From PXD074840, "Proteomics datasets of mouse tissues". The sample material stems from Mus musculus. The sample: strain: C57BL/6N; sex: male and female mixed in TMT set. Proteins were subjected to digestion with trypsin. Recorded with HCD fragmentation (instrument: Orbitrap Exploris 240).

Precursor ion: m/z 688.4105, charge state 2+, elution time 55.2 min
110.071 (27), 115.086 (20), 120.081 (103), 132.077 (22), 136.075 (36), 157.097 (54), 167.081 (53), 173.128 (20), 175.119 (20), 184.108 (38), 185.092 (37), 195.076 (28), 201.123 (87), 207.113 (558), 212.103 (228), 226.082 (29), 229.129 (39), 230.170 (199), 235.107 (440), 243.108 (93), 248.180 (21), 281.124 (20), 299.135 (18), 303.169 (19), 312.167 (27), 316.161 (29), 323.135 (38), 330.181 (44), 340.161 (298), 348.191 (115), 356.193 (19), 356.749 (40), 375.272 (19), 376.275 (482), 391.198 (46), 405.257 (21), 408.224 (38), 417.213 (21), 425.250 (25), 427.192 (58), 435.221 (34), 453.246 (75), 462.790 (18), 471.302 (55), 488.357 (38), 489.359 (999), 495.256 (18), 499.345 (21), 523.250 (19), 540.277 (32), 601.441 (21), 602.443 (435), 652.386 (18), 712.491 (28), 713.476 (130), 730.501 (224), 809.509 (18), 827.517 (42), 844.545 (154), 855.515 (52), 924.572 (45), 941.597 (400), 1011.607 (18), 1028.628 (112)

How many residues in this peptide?
10 residues long.

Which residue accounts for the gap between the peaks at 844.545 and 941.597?
Subtraction gives 97.052, which matches the residue mass of proline (P) (97.053).

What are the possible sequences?
SFLSPNQILK(tmt)
Match probability: 99%
Alternatives: nothing close

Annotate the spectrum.
120.081	immonium F
157.097	internal-SP-CO
167.081	internal-SP-H2O
173.128	internal-LS-CO
184.108	internal-PN-CO
185.092	internal-SP
201.123	internal-LS
207.113	a2
212.103	internal-PN
230.170	tag ion
235.107	b2
243.108	internal-NQ
281.124	internal-SPN-H2O
299.135	internal-SPN
330.181	b3-H2O
340.161	internal-PNQ
348.191	b3
356.193	internal-NQI
376.275	y1
417.213	b4-H2O
427.192	internal-SPNQ
435.221	b4
453.246	internal-PNQI
462.790	y6-NH3++
471.302	y6++
489.359	y2
602.443	y3
712.491	y4-H2O
713.476	y4-NH3
730.501	y4
827.517	y5-NH3
844.545	y5
924.572	y6-NH3
941.597	y6
1011.607	y7-NH3
1028.628	y7

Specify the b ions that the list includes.
b2, b3 and b4.

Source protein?
ATP synthase peripheral stalk subunit OSCP, mitochondrial (Atp5po, Q9DB20), residues 163 to 172.

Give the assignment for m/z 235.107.
m/z 235.107 is due to b2, that is, the first 2 residues (SF), charge 1+.